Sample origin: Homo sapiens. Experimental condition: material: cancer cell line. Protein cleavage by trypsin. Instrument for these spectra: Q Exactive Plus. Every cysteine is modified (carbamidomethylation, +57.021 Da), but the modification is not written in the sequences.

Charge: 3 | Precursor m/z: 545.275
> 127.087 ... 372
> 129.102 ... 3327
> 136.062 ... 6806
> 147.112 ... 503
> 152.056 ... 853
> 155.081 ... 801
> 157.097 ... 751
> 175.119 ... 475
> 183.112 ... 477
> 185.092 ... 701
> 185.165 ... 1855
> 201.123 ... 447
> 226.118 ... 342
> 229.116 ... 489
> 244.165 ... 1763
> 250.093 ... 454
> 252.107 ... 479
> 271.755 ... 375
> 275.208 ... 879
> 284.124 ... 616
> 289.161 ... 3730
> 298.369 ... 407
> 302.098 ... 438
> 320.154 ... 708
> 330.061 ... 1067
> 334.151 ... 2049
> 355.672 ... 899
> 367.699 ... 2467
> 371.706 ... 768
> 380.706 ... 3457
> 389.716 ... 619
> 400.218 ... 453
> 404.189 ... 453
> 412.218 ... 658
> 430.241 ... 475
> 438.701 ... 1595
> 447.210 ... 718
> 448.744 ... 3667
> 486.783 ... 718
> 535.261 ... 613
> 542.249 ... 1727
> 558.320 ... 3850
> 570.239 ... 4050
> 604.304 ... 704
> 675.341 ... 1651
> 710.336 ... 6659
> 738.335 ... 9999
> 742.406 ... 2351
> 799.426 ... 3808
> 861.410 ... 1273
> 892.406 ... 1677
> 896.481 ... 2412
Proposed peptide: Y(ph)RGLPAPGPSPADKK
Confidence in the match: firm
Competing matches: none close
Modifications: phosphorylation on Y1
Chemical formula: C70H113N20O23P
Monoisotopic mass: 1632.8025 Da
Intensity explained: 59%
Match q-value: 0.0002
Source protein: Actin nucleation-promoting factor WAS (WAS, P42768)
Residues: 212-226
Precursor neutral mass: 1632.803 Da
Residues whose order the peaks leave open: Y1-L4, P9-S10, P11-D13
Assigned peaks:
y1	147.112
y2	275.208
y5	558.320
y7	742.406
y7^2	371.706
y8	799.426
y8^2	400.218
y9	896.481
y9^2	448.744
b4	570.239
b5^2	334.151
b6	738.335
b8	892.406
y1-18	129.102
a4	542.249
a6	710.336
internal PG-28	127.087
internal PG	155.081
internal PS-28	157.097
internal PS	185.092
internal APG	226.118
internal PAD	284.124
internal PADK	412.218